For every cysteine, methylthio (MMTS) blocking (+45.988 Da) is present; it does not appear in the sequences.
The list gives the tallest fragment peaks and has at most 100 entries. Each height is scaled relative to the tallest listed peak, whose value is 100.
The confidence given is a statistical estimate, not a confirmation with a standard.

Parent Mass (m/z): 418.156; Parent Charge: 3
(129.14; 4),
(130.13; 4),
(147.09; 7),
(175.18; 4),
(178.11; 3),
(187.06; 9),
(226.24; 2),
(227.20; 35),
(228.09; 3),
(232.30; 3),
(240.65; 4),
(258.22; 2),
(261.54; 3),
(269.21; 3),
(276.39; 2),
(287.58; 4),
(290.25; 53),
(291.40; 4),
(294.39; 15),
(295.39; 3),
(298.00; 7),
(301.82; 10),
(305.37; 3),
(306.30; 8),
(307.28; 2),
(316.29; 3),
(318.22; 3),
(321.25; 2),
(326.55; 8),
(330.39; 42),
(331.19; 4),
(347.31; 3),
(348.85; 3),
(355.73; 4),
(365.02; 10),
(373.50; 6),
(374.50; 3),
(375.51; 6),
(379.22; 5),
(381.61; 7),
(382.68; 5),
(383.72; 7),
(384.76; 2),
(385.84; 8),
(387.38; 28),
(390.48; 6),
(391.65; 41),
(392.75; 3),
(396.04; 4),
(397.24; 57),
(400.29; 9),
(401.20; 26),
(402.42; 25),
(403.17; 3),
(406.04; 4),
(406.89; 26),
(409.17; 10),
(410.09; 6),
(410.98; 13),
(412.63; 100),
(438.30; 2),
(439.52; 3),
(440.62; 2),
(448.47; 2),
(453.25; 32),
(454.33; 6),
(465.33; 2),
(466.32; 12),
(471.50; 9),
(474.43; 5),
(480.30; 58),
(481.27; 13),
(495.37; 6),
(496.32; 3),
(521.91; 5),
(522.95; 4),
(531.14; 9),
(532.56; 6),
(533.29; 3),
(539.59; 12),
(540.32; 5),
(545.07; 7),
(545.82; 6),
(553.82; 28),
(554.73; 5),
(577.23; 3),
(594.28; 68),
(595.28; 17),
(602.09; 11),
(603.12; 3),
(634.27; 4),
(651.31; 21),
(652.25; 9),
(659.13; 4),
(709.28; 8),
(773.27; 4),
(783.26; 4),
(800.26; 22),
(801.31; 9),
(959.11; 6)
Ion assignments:
147.09 → y(1)
480.30 → y(3)
594.28 → y(4)
651.31 → y(5)
800.26 → y(6)
453.25 → b(3)
227.20 → b(3)²⁺
602.09 → b(4)
301.82 → b(4)²⁺
659.13 → b(5)
330.39 → b(5)²⁺
773.27 → b(6)
387.38 → b(6)²⁺
553.82 → b(8)²⁺
454.33 → b(3) isotope
481.27 → y(3) isotope
595.28 → y(4) isotope
603.12 → b(4) isotope
652.25 → y(5) isotope
801.31 → y(6) isotope
First choice: RCM[Oxidation]CGNWFK (0.99)
Modifications: oxidation on M3 | Backbone bonds with an ion: 5 of 8 | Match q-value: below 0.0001 | Taxon: Bemisia tabaci | Observed mass: 1251.446 Da | Order not shown by the fragments: R1-M3, W7-F8

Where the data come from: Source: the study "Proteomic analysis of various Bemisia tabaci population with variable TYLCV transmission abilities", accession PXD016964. Origin (species): Bemisia tabaci. Sample conditions: material: whole adult insects; medium: cotton seedlings. Protease used: trypsin. Measurements were performed with LTQ Orbitrap Velos as the instrument. Fragment masses are of low resolution, good to about 0.5 m/z.